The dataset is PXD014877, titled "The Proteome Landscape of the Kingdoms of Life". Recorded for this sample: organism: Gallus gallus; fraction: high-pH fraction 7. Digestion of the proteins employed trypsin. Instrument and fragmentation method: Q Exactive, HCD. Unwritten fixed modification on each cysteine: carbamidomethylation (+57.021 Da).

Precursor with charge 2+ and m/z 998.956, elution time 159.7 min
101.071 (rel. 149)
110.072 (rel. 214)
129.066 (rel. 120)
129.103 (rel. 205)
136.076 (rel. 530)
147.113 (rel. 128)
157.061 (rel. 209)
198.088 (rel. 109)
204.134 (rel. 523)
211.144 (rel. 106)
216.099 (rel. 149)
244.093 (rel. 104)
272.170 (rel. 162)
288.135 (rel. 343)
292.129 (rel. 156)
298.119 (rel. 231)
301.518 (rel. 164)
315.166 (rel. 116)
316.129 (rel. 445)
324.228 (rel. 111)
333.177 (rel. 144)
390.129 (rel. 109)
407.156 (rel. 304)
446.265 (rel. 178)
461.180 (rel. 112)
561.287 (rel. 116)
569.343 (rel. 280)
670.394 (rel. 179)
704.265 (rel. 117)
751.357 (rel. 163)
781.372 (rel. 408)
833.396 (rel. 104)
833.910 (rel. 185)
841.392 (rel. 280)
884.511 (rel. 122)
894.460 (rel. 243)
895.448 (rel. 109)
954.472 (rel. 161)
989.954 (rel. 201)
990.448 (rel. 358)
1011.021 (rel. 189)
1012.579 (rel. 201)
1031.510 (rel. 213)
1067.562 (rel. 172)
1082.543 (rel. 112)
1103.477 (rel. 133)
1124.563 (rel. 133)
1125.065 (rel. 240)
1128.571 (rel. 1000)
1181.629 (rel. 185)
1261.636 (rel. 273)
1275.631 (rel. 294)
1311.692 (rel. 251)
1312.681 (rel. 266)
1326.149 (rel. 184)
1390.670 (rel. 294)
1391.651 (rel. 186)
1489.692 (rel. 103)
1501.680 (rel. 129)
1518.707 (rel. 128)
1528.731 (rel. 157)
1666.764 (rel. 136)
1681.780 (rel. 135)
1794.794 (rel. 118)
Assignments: 147.113 y1 +K, 204.134 y2 +G, 333.177 y3 +E, 446.265 y4 +L, 561.287 y5 +D, 781.372 y7 +GY, 894.460 y8 +I, 1031.510 y9 +H, 1128.571 y10 +P, 1275.631 y11 +F, 1390.670 y12 +D, 1518.707 y13 +Q, 1681.780 y14 +Y, 841.392 y14^2+, 316.129 b2 +EW, 1103.477 b8, 129.103 y1-H2O, 315.166 y3-H2O, 1501.680 y13-NH3, 751.357 y13-NH3^2+, 298.119 b2-H2O, 461.180 b3-H2O, 704.265 b5-H2O, 288.135 a2, 989.954 p-H2O^2+, 990.448 p-NH3^2+, 216.099 int QD-CO, 244.093 int QD, 292.129 int YQ, 407.156 int YQD, 101.071 imm Q, 110.072 imm H, 136.076 imm Y
Ranking:
1. EWYQDFPHIGYDLEGK (prob. 99%)
PTMs: none
Calculated mass: 1995.9003 Da
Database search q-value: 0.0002
Measured neutral mass: 1995.897 Da